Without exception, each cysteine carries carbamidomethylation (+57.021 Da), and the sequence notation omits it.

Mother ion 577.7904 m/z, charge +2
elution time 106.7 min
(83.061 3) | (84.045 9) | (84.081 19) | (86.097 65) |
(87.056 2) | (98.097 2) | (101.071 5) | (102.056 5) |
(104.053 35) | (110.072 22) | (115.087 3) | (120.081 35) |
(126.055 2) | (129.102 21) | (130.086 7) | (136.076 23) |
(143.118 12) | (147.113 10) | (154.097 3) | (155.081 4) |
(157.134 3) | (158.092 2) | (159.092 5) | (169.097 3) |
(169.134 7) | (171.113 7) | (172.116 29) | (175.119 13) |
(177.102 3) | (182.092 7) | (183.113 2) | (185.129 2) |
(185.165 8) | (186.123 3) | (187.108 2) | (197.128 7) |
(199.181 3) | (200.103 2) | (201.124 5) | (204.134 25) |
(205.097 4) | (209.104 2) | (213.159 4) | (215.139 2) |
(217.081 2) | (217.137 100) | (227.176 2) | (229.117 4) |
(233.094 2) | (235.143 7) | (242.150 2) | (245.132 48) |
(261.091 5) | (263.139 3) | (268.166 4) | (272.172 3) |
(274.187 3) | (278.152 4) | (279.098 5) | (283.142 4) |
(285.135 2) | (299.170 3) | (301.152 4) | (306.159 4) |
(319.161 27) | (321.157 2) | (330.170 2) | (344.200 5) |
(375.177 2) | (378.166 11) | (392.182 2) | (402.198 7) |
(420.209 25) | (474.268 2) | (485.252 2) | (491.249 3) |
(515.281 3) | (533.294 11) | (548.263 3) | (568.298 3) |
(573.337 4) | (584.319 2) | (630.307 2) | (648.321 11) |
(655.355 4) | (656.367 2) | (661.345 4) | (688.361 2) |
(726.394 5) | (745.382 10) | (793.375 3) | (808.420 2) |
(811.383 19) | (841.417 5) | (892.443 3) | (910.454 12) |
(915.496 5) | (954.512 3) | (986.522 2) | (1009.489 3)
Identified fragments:
147.113: y1
204.134: y2
319.161: y3
420.209: y4
533.294: y5
648.321: y6
811.383: y7
910.454: y8
245.132: b2
344.200: b3
129.102: y1-18
130.086: y1-17
186.123: y2-18
187.108: y2-17
301.152: y3-18
402.198: y4-18
515.281: y5-18
630.307: y6-18
793.375: y7-18
892.443: y8-18
217.137: a2
185.165: int LV-28
197.128: int IT-18
201.124: int DI-28
213.159: int LV
215.139: int IT
217.081: int TN(+0.98)
229.117: int DI
235.143: int VY-28
263.139: int VY
279.098: int YD
378.166: int VYD
392.182: int YDI
491.249: int LVYD
84.081: imm K-17
86.097: imm L/I
104.053: imm M
136.076: imm Y
What it could be:
* MLVYDITN(+0.98)GK | 0.99
Formula: C51H83N11O17S
Calculated monoisotopic mass: 1153.5689 Da
Cleavages seen: 8 of 9
Protein's organism: Homo sapiens

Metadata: Material from Homo sapiens was analysed. Conditions of this sample: material: colon mucosa biopsy (sigmoid); clinical group: ulcerative colitis (non-inflamed tissue); method: nanoLC C18, Q Exactive Plus, positive DDA, label-free. How were the ions fragmented? By HCD.